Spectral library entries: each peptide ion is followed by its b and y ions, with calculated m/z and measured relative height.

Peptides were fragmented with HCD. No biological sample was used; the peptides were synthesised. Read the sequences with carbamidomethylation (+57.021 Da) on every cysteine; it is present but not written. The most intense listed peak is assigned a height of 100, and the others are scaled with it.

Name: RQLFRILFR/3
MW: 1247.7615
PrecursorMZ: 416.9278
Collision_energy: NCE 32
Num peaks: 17
175.12 85 y_1
285.17 34 b_2
322.19 39 y_2
351.21 51 b_5^2
352.73 5 y_5^2
398.25 59 b_3
407.76 18 b_6^2
426.27 11 y_6^2
435.27 84 y_3
464.30 41 b_7^2
482.81 32 y_7^2
537.83 33 b_8^2
545.32 31 b_4
546.84 100 y_8^2
548.36 73 y_4
851.53 2 y_6
927.59 2 b_7

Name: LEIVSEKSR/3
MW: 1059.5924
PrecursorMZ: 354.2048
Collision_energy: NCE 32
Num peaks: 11
175.12 8 y_1
195.63 1 y_3^2
243.13 17 b_2
262.15 9 y_2
303.66 17 y_5^2
353.20 12 y_6^2
390.25 18 y_3
409.74 3 y_7^2
519.29 16 y_4
606.32 100 y_5
705.39 55 y_6

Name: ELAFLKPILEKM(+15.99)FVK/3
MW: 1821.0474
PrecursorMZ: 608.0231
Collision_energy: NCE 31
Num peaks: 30
147.11 25 y_1
197.13 31 y_3^2
243.13 52 b_2
246.18 5 y_2
314.17 15 b_3
334.69 5 y_5^2
393.25 5 y_3
399.21 3 y_6^2
455.76 8 y_7^2
461.24 3 b_4
512.30 2 y_8^2
540.29 9 y_4
560.83 44 y_9^2
574.32 2 b_5
624.87 46 y_10^2
668.38 18 y_5
681.41 37 y_11^2
702.42 1 b_6
715.41 2 b_12^2
754.95 43 y_12^2
790.47 100 y_13^2
797.42 23 y_6
838.48 2 b_14^2
847.01 5 y_14^2
910.51 16 y_7
912.56 8 b_8
1023.59 4 y_8
1120.64 61 y_9
1154.68 1 b_10
1248.74 3 y_10

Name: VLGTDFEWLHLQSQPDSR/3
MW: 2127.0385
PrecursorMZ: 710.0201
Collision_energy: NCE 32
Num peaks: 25
175.12 7 y_1
213.16 50 b_2
262.15 76 y_2
270.18 10 b_3
371.23 2 b_4
377.18 1 y_3
474.23 35 y_4
486.26 2 b_5
534.27 22 y_9^2
590.81 6 y_10^2
602.29 8 y_5
683.85 14 y_11^2
689.32 25 y_6
748.37 15 y_12^2
817.38 37 y_7
821.90 26 y_13^2
879.42 23 y_14^2
929.94 13 y_15^2
930.46 50 y_8
958.45 100 y_16^2
1014.99 13 y_17^2
1067.52 47 y_9
1180.61 18 y_10
1366.69 7 y_11
1495.73 3 y_12

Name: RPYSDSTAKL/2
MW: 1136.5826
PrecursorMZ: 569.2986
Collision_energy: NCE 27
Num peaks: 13
132.10 2 y_1
254.16 1 b_2
260.20 19 y_2
331.23 4 y_3
503.75 7 b_9^2
504.26 4 b_4
519.31 7 y_5
619.28 14 b_5
706.32 4 b_6
807.36 22 b_7
878.40 100 b_8
981.49 3 y_9
1006.50 5 b_9

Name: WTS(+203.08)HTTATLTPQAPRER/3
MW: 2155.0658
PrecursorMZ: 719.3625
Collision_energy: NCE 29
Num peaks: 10
175.12 25 y_1
288.13 13 b_2
427.24 23 y_7^2
584.83 23 y_10^2
620.34 36 y_11^2
670.87 87 y_12^2
721.39 100 y_13^2
789.92 33 y_14^2
853.46 7 y_7
954.51 5 y_8

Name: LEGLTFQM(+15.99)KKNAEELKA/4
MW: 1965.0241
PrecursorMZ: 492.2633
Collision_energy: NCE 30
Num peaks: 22
218.15 3 y_2
243.13 51 b_2
300.16 9 b_3
451.75 5 y_8^2
484.92 9 y_12^3
515.80 4 y_9^2
518.60 37 y_13^3
532.78 5 b_9^2
556.30 9 y_14^3
575.31 100 y_15^3
589.32 12 y_5
618.32 35 y_16^3
626.33 4 b_16^3
653.35 12 y_11^2
653.84 11 b_11^2
660.36 6 y_6
661.36 4 b_6
726.88 38 y_12^2
774.40 11 y_7
777.40 48 y_13^2
833.95 4 y_14^2
862.46 3 y_15^2

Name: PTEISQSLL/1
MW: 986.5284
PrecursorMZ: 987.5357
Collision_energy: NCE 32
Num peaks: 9
199.11 17 b_2
245.19 3 y_2
328.15 100 b_3
332.22 3 y_3
441.23 53 b_4
528.27 22 b_5
656.33 15 b_6
743.36 16 b_7
856.44 7 b_8